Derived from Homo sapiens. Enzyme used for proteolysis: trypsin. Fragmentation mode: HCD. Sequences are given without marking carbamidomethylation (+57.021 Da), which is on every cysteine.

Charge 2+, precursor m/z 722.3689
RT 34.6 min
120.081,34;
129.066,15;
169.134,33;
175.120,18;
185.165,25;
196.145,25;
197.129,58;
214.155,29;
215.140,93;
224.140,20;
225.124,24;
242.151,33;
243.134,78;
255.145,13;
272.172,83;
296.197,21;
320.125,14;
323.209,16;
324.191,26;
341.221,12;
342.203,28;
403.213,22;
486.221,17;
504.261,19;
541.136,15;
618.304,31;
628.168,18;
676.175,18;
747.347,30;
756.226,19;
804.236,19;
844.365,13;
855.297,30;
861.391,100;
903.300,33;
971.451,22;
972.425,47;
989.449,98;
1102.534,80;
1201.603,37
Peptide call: QIVIQNENTMPR with an M+1 precursor (weak, 60%); alternatively Q(+0.98)IVIQNENTMPR (very weak, 25%)
Protein: Fizzy-related protein homolog (FZR1, Q9UM11)
Position in protein: 12-23
Species: Homo sapiens
Neutral mass: 1442.723 Da (M+1 peak)
Peak labels (top candidate):
y7+: 861.39
y8+: 989.45
y2+: 272.17
y9+: 1102.53
y8-NH3+: 972.43
y10+: 1201.60
b2+: 242.15
y5+: 618.30
y6+: 747.35
a2+: 214.16
b3-NH3+: 324.19
b2-NH3+: 225.12
y3+: 403.21
b2-H2O+: 224.14
y4+: 504.26
y1+: 175.12
y8-H2O++: 486.22
b3-H2O+: 323.21
y2-NH3+: 255.15
y7-NH3+: 844.37
b3+: 341.22